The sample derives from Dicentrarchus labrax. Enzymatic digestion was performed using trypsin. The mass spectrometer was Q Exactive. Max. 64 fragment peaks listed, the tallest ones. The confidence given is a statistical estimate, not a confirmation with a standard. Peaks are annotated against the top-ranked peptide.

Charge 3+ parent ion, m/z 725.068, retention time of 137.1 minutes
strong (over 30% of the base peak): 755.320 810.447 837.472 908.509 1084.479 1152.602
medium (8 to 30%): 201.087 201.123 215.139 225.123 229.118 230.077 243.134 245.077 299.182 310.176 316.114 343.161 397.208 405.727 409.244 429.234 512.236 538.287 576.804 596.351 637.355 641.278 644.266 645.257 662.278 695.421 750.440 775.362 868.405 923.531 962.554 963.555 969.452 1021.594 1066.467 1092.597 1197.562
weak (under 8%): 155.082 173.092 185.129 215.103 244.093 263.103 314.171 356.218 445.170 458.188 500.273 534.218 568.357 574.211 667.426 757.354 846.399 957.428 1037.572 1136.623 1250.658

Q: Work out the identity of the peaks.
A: 310.18 y2 +YK, 409.24 y3 +V, 538.29 y4 +E, 637.36 y5 +V, 750.44 y6 +L, 837.47 y7 +S, 908.51 y8 +A, 1021.59 y9 +L, 1136.62 y10 +D, 1250.66 y11 +N, 299.18 b3 +AAR, 596.35 b6 +PTV, 695.42 b7 +V, 810.45 b8 +D, 405.73 b8++, 923.53 b9 +I, 1037.57 b10 +N, 1152.60 b11 +D, 576.80 b11++, 568.36 a6, 667.43 a7, 185.13 internal LA, 201.12 internal TV, 215.10 internal VD, 229.12 internal DI, 230.08 internal ND, 314.17 internal VVD, 343.16 internal DIN, 429.23 internal SLVE, 458.19 internal DIND

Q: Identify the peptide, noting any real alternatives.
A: AARPTVVDINDLASLVEVYK
Reliability: secure, 99%

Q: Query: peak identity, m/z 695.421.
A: For m/z 695.421, the assignment is b7: the first 7 residues (AARPTVV), charge 1+.

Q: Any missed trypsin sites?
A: Count: 0.

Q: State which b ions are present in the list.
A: b3, b6, b7, b8, b9, b10 and b11.